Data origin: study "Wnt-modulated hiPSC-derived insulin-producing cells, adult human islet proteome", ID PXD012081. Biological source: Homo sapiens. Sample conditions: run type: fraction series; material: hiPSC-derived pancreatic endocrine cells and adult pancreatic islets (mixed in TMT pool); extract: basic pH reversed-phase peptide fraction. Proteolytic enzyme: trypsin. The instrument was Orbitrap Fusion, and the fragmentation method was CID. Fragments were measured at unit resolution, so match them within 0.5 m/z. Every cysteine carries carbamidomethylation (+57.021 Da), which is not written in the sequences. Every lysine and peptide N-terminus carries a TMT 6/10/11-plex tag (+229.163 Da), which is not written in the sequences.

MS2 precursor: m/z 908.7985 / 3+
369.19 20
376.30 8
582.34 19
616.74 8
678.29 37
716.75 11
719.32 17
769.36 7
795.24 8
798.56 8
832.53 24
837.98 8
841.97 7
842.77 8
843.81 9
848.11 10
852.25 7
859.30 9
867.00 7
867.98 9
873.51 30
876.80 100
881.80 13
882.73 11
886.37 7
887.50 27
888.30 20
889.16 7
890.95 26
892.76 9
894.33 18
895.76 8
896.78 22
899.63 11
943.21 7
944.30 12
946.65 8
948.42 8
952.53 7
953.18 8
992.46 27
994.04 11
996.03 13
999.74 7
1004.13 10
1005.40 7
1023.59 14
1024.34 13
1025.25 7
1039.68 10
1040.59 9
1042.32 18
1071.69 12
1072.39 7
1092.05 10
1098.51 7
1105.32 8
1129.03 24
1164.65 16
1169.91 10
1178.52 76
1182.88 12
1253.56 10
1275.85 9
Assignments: 369.19 (y3 +PPR) | 582.34 (y6 +GGV) | 719.32 (y7 +H) | 832.53 (y8 +I) | 992.46 (y9 +C) | 798.56 (y14 2+) | 841.97 (y15 2+ +S) | 678.29 (b4) | 867.00 (b14 2+) | 1129.03 (b19 2+) | 1178.52 (b20 2+ +V) | 1275.85 (b22 2+ +PP)
Peptide matches: {"TFAEPGPISNNDFLCIHGGVPPR": "high, 99%"}
Chemical formula: C119[13C]4H187N32[15N]O35S; Monoisotopic mass: 2723.3693 Da; Precursor error: +1.6 ppm; Backbone bonds with an ion: 10 of 22; Source protein: Ubiquitin carboxyl-terminal hydrolase 33 (USP33, Q8TEY7); Position in protein: 752-774; Order not fixed by the main ion series: T1-E4, P5-I8, N10-L14